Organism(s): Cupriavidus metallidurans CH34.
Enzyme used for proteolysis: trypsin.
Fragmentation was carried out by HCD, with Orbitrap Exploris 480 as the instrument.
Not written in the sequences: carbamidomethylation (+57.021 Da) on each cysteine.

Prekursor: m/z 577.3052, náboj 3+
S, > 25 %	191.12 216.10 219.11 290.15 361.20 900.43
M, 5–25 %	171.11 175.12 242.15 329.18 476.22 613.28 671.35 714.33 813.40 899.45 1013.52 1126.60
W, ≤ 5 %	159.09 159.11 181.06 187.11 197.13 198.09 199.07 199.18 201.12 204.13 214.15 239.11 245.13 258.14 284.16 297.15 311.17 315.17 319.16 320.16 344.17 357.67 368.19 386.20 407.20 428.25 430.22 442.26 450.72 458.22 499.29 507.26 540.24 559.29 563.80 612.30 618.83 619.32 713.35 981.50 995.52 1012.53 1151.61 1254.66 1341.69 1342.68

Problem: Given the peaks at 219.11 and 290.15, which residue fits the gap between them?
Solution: The gap equals 71.04 and corresponds to alanine (A), which has a residue mass of 71.04.

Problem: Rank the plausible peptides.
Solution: FAAVSQLLSVTHN(deam)WR
Confidence in the match: firm
Close rivals: none close

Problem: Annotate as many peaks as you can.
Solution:
159.09	imm. W
159.11	internal VS-CO
171.11	internal AV
175.12	y(1)
187.11	internal VS
191.12	a(2)
198.09	internal SQ-H2O
201.12	internal LS
214.15	internal QL-CO
216.10	internal SQ
219.11	b(2)
239.11	internal TH
242.15	internal QL
258.14	internal AVS
290.15	b(3)
311.17	internal SQL-H2O
315.17	internal VSQ
329.18	internal SQL
344.17	y(2)-NH3
357.67	y(5)^2+
361.20	y(2)
386.20	internal AVSQ
407.20	y(6)^2+
428.25	internal VSQL
442.26	internal SQLL
450.72	y(7)^2+
476.22	y(3)
507.26	y(8)^2+
563.80	y(9)^2+
613.28	y(4)
619.32	y(10)-NH3^2+
671.35	y(11)^2+
714.33	y(5)
813.40	y(6)
900.43	y(7)
1013.52	y(8)
1126.60	y(9)
1341.69	y(11)
1342.68	y(11) isotope

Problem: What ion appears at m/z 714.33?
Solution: The ion y(5) gives the peak at m/z 714.33; it corresponds to the last 5 residues (THNWR), charge 1+.

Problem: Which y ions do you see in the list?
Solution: y1, y2, y3, y4, y5, y6, y7, y8, y9 and y11.

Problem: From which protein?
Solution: NADH-quinone oxidoreductase subunit C (nuoC, Q1LPW1), residues 77 to 91.

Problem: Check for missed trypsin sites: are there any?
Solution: None.